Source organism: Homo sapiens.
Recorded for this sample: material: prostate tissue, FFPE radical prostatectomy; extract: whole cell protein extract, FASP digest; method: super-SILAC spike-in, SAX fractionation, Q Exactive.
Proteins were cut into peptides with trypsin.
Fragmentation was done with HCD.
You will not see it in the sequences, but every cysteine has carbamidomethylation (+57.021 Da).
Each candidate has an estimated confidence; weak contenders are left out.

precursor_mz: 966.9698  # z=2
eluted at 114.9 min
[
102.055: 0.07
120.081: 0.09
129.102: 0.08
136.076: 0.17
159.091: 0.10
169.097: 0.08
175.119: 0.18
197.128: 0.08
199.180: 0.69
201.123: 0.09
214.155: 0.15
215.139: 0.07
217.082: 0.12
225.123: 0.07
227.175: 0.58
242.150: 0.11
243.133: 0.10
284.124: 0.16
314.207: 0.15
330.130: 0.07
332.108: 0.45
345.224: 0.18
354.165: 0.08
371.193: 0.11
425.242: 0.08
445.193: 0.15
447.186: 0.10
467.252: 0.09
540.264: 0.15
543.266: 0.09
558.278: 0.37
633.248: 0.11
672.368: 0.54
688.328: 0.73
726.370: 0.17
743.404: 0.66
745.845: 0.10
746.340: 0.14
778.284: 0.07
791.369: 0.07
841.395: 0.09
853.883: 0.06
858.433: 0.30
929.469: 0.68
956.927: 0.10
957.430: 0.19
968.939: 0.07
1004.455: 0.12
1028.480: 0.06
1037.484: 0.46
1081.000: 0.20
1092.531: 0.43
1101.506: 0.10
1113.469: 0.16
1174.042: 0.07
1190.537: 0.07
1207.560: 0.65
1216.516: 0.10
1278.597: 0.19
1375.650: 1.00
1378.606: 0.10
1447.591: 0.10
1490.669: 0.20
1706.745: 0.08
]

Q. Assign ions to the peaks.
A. 175.119 (y1 +R); 345.224 (y3 +GI); 672.368 (y6 +PTE); 743.404 (y7 +A); 858.433 (y8 +D); 929.469 (y9 +A); 1092.531 (y10 +Y); 1207.560 (y11 +N(deam)); 1278.597 (y12 +A); 1375.650 (y13 +P); 688.328 (y13(2+)); 1490.669 (y14 +D); 745.845 (y14(2+)); 1706.745 (y16 +SE); 853.883 (y16(2+)); 227.175 (b2 +LL); 314.207 (b3 +S); 558.278 (b5 +ED); 726.370 (b7 +PA); 841.395 (b8 +N(deam)); 1004.455 (b9 +Y); 425.242 (b4-H2O); 540.264 (b5-H2O); 199.180 (a2); 169.097 (internal PA); 201.123 (internal LS); 217.082 (internal SE); 284.124 (internal DPA); 332.108 (internal SED); 445.193 (internal LSED); 447.186 (internal PAN(deam)Y); 633.248 (internal PAN(deam)YAD); 102.055 (imm. E); 136.076 (imm. Y); 746.340 (y14(2+) M+1)

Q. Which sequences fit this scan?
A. LLSEDPAN(deam)YADAPTEGIR
Estimated confidence: secure, 99%
Alternatives: none close

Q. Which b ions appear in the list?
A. b2, b3, b5, b7, b8 and b9.